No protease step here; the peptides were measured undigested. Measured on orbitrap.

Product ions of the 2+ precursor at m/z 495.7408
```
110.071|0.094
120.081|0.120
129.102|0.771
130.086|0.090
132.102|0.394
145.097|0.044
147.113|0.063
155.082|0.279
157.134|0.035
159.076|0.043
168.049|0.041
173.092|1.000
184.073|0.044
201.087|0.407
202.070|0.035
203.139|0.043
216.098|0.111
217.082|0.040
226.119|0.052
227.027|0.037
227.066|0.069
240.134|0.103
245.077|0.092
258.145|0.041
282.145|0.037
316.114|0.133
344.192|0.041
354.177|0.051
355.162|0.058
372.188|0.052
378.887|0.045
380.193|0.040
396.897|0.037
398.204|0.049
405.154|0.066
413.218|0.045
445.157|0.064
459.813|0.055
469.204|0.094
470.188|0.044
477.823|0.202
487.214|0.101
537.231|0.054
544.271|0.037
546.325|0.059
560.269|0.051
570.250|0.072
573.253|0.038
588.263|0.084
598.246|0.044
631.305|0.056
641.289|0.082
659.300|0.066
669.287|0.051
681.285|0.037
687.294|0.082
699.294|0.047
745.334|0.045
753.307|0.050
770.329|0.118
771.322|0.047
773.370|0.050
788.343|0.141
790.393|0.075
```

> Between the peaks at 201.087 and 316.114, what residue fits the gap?
Gap: 115.027 | Match: aspartate (D) | Residue mass: 115.027

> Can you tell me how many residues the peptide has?
The peptide is 9 residues long.

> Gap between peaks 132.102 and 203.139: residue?
The two peaks differ by 71.037; this matches alanine (A), residue mass 71.037.

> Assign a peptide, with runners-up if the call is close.
1. AEDEKNTAL (confidence 0.99)

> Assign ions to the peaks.
173.092 a2 | 201.087 b2 | 132.102 y1 | 788.343 b7 | 316.114 b3 | 770.329 b7-H2O | 216.098 internal NT | 240.134 internal EK-H2O | 487.214 internal DEKN | 245.077 internal ED | 687.294 b6 | 790.393 y7 | 227.066 internal ED-H2O | 659.300 a6 | 445.157 b4 | 546.325 y5 | 372.188 internal EKN | 354.177 internal EKN-H2O | 669.287 b6-H2O | 773.370 y7-NH3 | 771.322 b7-NH3 | 203.139 y2 | 258.145 internal EK | 344.192 internal KNT | 217.082 internal ED-CO | 573.253 b5

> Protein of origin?
Superkiller complex protein 3 (SKIC3, Q6PGP7), residues 1248 to 1256.

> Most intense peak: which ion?
That peak, m/z 173.092, is a2: the first 2 residues (AE), charge 1+, minus CO.

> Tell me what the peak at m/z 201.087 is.
The signal at m/z 201.087 corresponds to b2, namely the first 2 residues (AE), charge 1+.

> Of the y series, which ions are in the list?
y1, y2, y5 and y7.